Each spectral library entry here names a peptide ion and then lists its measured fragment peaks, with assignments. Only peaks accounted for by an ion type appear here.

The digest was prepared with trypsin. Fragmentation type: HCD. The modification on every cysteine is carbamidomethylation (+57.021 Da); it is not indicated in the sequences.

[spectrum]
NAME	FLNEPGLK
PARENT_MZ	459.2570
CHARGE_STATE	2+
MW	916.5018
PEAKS
147.112 (13%) (y1)
260.196 (6%) (y2)
261.155 (24%) (b2)
329.184 (3%) (y6++)
543.314 (8%) (y5)
657.366 (100%) (y6)
770.454 (49%) (y7)
Reliability: 90%